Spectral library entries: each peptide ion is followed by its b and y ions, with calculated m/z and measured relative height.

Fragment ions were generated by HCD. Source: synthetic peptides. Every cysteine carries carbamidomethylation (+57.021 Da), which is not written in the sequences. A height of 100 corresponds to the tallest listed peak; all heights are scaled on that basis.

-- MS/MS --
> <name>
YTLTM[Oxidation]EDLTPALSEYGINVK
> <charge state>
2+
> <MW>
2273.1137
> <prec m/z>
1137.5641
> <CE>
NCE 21
# peak_mz, I(rel), ion
147.11, 2, y1
246.18, 2, y2
360.22, 13, y3
473.31, 2, y4
479.25, 3, b4
530.33, 10, y5
626.29, 4, b5
693.39, 8, y6
755.33, 6, b6
822.44, 5, y7
870.35, 9, b7
898.44, 2, y16^2+
909.47, 17, y8
948.97, 8, y17^2+
983.44, 14, b8
1005.51, 7, y18^2+
1022.55, 5, y9
1056.03, 2, y19^2+
1084.49, 35, b9
1093.59, 2, y10
1190.64, 100, y11
1252.58, 3, b11
1291.69, 29, y12
1365.66, 6, b12
1404.77, 7, y13
1452.69, 2, b13
1519.80, 6, y14
1581.74, 2, b14
1648.84, 6, y15
1744.80, 3, b15
1795.88, 3, y16
1896.93, 1, y17
1914.90, 3, b17

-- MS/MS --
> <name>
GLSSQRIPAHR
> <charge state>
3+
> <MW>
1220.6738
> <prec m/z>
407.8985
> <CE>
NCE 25
# peak_mz, I(rel), ion
171.11, 6, b2
175.12, 2, y1
240.64, 2, y4^2+
383.21, 1, y3
439.26, 3, y7^2+
480.27, 11, y4
482.78, 11, y8^2+
526.29, 100, y9^2+
629.34, 2, b6

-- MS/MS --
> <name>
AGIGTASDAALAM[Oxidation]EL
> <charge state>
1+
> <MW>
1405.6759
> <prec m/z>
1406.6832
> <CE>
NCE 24
# peak_mz, I(rel), ion
400.22, 1, b5
408.18, 8, y3
471.26, 4, b6
479.22, 8, y4
558.29, 3, b7
592.30, 11, y5
663.34, 15, y6
673.32, 13, b8
734.38, 23, y7
744.35, 32, b9
815.39, 82, b10
849.40, 11, y8
928.47, 100, b11
936.43, 25, y9
999.51, 81, b12
1007.47, 10, y10
1108.52, 4, y11
1146.55, 45, b13
1165.54, 22, y12
1275.59, 71, b14
1278.62, 5, y13
1335.65, 2, y14

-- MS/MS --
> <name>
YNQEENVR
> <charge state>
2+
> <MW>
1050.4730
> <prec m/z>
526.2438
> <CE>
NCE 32
# peak_mz, I(rel), ion
175.12, 21, y1
274.19, 11, y2
278.11, 30, b2
387.69, 3, y6^2+
388.23, 26, y3
406.17, 6, b3
517.27, 54, y4
646.32, 79, y5
774.37, 100, y6
888.42, 46, y7

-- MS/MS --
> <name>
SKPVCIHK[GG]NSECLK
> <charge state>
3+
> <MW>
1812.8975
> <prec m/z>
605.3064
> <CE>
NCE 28
# peak_mz, I(rel), ion
216.13, 13, b2
565.27, 1, y8^2+
636.30, 1, y5
701.83, 7, y10^2+
750.35, 2, y6
751.37, 4, y11^2+
799.89, 100, y12^2+
992.48, 2, y7
1129.54, 2, y8

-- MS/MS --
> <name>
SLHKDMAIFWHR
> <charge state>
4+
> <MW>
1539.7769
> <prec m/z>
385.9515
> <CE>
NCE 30
# peak_mz, I(rel), ion
156.59, 8, y2^2+
175.12, 51, y1
201.12, 10, b2
249.63, 7, y3^2+
291.16, 5, b5^2+
312.18, 82, y2
323.17, 24, y4^2+
338.18, 10, b3
356.68, 2, b6^2+
379.71, 6, y5^2+
392.19, 6, b7^2+
415.23, 5, y6^2+
447.56, 5, y10^3+
466.28, 2, b4
498.26, 99, y3
538.26, 2, y8^2+
581.30, 7, b5
645.33, 100, y4
712.34, 2, b6
758.41, 15, y5
783.38, 11, b7
829.45, 5, y6
896.47, 3, b8

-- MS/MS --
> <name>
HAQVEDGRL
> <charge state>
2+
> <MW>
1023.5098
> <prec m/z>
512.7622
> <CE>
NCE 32
# peak_mz, I(rel), ion
132.10, 10, y1
209.10, 90, b2
337.16, 8, b3
345.22, 53, y3
447.21, 9, b8^2+
460.25, 10, y4
589.29, 18, y5
680.30, 17, b6
688.36, 34, y6
816.42, 90, y7
887.46, 100, y8

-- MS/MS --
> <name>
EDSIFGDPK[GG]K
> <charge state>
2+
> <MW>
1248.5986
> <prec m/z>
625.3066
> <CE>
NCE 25
# peak_mz, I(rel), ion
147.11, 4, y1
245.08, 7, b2
332.11, 20, b3
403.21, 2, y6^2+
445.19, 10, b4
459.76, 2, y7^2+
486.30, 40, y3
503.27, 5, y8^2+
560.79, 2, y9^2+
592.26, 4, b5
601.33, 9, y4
658.35, 60, y5
764.31, 4, b7
805.42, 100, y6
918.50, 9, y7
1005.54, 10, y8
1103.50, 2, b9

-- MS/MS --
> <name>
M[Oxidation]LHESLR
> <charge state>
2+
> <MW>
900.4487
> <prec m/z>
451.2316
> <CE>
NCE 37
# peak_mz, I(rel), ion
175.12, 68, y1
288.20, 6, y2
321.17, 98, y5^2+
375.24, 48, y3
377.71, 12, y6^2+
398.19, 4, b3
504.28, 100, y4
527.23, 2, b4
614.26, 5, b5
641.34, 87, y5
754.42, 13, y6